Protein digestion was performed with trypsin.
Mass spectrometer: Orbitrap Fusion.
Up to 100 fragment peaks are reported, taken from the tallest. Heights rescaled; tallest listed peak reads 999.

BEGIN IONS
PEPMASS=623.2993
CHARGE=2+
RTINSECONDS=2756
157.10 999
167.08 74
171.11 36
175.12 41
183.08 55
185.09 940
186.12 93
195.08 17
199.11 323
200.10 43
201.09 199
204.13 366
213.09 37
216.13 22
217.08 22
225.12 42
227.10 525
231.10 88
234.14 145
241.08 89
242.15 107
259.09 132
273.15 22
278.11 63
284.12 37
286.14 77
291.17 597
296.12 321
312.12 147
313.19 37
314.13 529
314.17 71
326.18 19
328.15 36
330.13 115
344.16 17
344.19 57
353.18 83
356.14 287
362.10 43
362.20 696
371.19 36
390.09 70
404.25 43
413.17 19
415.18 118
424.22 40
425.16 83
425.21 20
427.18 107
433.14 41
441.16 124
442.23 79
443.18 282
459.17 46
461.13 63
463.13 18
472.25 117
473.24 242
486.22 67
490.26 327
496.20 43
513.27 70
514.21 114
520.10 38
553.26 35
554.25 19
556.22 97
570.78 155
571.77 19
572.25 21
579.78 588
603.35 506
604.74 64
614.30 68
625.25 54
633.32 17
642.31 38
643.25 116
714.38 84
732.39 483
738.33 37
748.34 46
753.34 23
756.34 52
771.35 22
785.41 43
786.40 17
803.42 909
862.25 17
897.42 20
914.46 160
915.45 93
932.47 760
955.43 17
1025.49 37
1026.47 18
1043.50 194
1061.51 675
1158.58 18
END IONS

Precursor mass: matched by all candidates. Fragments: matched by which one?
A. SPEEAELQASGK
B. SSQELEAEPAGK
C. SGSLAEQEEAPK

Choice A (SPEEAELQASGK). A count of matched b and y ions gives 17 for A, 3 for B and 2 for C.

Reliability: almost certain, 99%
Explained peaks:
* 157.10 = a2
* 167.08 = b2-H2O
* 183.08 = int(EA-H2O)
* 185.09 = b2
* 186.12 = y2-H2O
* 199.11 = int(PE-CO)
* 200.10 = int(QA)
* 201.09 = int(EA)
* 204.13 = y2
* 227.10 = int(PE)
* 231.10 = int(EE-CO)
* 241.08 = int(EE-H2O)
* 242.15 = int(LQ)
* 259.09 = int(EE)
* 273.15 = y3-H2O
* 286.14 = a3
* 291.17 = y3
* 296.12 = b3-H2O
* 312.12 = int(EEA-H2O)
* 313.19 = int(LQA)
* 314.13 = b3
* 314.17 = int(AEL)
* 330.13 = int(EEA)
* 344.16 = int(QASG)
* 344.19 = y4-H2O
* 353.18 = int(ELQ-H2O)
* 356.14 = int(PEE)
* 362.20 = y4
* 371.19 = int(ELQ)
* 415.18 = a4
* 427.18 = int(PEEA)
* 442.23 = int(AELQ)
* 443.18 = b4
* 459.17 = int(EEAE)
* 472.25 = y5-H2O
* 473.24 = y5-NH3
* 486.22 = a5
* 490.26 = y5
* 496.20 = b5-H2O
* 514.21 = b5
* 556.22 = int(PEEAE)
* 570.78 = y11-H2O++
* 579.78 = y11++
* 603.35 = y6
* 614.30 = p-H2O++
* 625.25 = b6-H2O
* 643.25 = b6
* 714.38 = y7-H2O
* 732.39 = y7
* 738.33 = b7-H2O
* 756.34 = b7
* 785.41 = y8-H2O
* 786.40 = y8-NH3
* 803.42 = y8
* 914.46 = y9-H2O
* 932.47 = y9
* 955.43 = b9
* 1043.50 = y10-H2O
* 1061.51 = y10